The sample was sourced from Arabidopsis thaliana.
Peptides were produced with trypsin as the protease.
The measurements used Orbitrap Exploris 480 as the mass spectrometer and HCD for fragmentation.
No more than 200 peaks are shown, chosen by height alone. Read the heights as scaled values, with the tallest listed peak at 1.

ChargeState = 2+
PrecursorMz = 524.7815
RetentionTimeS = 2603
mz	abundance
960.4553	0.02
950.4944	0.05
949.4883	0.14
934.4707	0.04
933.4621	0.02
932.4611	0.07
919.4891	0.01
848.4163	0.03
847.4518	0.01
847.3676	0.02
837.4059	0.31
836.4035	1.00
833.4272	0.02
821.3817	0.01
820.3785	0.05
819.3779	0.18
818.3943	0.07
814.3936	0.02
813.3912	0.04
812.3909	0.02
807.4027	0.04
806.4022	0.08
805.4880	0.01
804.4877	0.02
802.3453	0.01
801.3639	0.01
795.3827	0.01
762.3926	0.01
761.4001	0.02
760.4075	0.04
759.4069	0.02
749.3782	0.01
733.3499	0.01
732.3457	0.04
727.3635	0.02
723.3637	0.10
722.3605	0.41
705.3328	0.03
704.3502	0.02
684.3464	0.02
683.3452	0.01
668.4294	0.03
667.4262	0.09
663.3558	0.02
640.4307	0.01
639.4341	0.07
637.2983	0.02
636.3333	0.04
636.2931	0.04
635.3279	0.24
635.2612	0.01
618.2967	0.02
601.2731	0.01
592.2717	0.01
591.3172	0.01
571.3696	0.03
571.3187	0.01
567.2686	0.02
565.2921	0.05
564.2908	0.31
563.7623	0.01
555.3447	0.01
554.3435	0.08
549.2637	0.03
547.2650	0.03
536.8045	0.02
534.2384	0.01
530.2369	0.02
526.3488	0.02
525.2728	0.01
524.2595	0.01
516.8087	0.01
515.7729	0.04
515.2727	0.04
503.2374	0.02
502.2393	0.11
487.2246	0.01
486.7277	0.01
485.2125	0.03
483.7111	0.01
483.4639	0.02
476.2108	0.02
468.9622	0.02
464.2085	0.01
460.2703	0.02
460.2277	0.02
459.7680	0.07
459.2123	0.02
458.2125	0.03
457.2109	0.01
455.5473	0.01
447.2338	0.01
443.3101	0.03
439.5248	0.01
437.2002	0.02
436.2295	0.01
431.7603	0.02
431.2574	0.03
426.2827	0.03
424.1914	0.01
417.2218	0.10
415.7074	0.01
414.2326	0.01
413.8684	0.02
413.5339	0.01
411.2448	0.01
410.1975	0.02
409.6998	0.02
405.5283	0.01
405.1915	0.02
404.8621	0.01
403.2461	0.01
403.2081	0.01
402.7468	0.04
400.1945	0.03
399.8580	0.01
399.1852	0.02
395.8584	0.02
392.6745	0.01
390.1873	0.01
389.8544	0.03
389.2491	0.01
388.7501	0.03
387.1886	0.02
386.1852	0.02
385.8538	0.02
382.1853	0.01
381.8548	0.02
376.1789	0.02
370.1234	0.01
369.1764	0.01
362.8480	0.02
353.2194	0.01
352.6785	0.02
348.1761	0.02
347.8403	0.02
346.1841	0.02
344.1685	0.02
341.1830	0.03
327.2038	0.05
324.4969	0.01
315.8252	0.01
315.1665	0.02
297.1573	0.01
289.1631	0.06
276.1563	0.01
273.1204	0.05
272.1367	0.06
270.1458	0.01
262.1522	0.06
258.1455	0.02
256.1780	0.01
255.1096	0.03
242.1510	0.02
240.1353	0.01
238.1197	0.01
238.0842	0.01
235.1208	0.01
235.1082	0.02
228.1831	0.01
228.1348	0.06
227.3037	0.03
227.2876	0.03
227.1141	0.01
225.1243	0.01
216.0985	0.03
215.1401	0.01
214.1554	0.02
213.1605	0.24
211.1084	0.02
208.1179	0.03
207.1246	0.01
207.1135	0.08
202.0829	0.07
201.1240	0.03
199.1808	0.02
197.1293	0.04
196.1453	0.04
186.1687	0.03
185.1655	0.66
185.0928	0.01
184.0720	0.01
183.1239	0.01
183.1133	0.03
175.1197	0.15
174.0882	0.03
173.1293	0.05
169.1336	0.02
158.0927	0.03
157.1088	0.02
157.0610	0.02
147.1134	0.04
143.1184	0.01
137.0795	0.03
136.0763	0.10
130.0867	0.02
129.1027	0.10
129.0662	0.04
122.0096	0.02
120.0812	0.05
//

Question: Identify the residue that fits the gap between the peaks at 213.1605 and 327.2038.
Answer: The two peaks differ by 114.0433; this matches asparagine (N), residue mass 114.0429.

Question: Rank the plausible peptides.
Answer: VLNSAFQNR, 99%

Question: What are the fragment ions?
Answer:
175.1197  y1
289.1631  y2
417.2218  y3
564.2908  y4
635.3279  y5
722.3605  y6
836.4035  y7
949.4883  y8
213.1605  b2
327.2038  b3
414.2326  b4
760.4075  b7
157.1088  y1-H2O
158.0927  y1-NH3
272.1367  y2-NH3
400.1945  y3-NH3
547.2650  y4-NH3
618.2967  y5-NH3
704.3502  y6-H2O
705.3328  y6-NH3
352.6785  y6-H2O 2+
818.3943  y7-H2O
819.3779  y7-NH3
409.6998  y7-H2O 2+
932.4611  y8-NH3
185.1655  a2
515.7729  parent-H2O 2+
174.0882  int NS-CO
184.0720  int NS-H2O
202.0829  int NS
228.1348  int LN
255.1096  int NSA-H2O
273.1204  int NSA
297.1573  int LNS-H2O
315.1665  int LNS
120.0812  imm F
186.1687  a2 iso1
410.1975  y7-H2O 2+ iso1
565.2921  y4 iso1
636.3333  y5 iso1
723.3637  y6 iso1
820.3785  y7-NH3 iso1
821.3817  y7-NH3 iso2
837.4059  y7 iso1
933.4621  y8-NH3 iso1
950.4944  y8 iso1

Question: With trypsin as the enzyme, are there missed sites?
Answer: The peptide contains none.

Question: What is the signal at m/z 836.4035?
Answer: The peak at m/z 836.4035 is assigned to y7, which represents the last 7 residues (NSAFQNR), charge 1+.

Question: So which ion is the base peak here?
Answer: At m/z 836.4035 the ion is y7, which denotes the last 7 residues (NSAFQNR), charge 1+.